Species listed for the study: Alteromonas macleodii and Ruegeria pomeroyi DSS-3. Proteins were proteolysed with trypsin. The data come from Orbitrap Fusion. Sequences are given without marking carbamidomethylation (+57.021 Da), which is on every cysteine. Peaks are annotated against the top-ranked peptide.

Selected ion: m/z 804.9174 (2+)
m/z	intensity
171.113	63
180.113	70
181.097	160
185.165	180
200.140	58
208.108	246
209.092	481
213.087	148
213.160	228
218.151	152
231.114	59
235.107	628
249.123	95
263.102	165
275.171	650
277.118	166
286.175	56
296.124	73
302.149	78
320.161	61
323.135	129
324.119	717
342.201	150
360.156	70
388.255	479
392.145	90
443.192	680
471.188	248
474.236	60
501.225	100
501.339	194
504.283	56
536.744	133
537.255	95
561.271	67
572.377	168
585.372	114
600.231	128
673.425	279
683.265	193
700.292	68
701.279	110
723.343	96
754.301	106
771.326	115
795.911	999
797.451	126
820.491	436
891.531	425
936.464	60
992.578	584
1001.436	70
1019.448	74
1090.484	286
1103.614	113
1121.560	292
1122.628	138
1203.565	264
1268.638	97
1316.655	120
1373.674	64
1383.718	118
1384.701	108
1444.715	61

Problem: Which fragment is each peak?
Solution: 218.151 -> y2 +AK; 275.171 -> y3 +G; 388.255 -> y4 +L; 501.339 -> y5 +L; 572.377 -> y6 +A; 673.425 -> y7 +T; 820.491 -> y8 +F; 891.531 -> y9 +A; 992.578 -> y10 +T; 1383.718 -> y13 +DFE; 200.140 -> y2-H2O; 1103.614 -> y11-H2O; 208.108 -> b2-H2O; 209.092 -> b2-NH3; 323.135 -> b3-H2O; 324.119 -> b3-NH3; 471.188 -> b4-NH3; 600.231 -> b5-NH3; 700.292 -> b6-H2O; 701.279 -> b6-NH3; 771.326 -> b7-H2O; 1019.448 -> b9-H2O; 1090.484 -> b10-H2O; 1203.565 -> b11-H2O; 1316.655 -> b12-H2O; 1373.674 -> b13-H2O; 1444.715 -> b14-H2O; 795.911 -> prec-H2O^2; 171.113 -> LG internal; 213.087 -> PD internal; 231.114 -> FT-H2O internal; 235.107 -> DF-CO internal; 249.123 -> FT internal; 263.102 -> DF internal; 277.118 -> FE internal; 286.175 -> TAL internal; 302.149 -> TAF-H2O internal; 320.161 -> TAF internal; 360.156 -> PDF internal; 392.145 -> DFE internal

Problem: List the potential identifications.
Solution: QPDFETAFTALLGAK
Chance of being right: 99%

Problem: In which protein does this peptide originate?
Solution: Histidinol dehydrogenase (hisD, Q5LL27, Ruegeria pomeroyi), residues 9 to 23.

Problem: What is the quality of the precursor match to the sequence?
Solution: Calculation gives m/z 804.9170, hence an error of +0.4 ppm.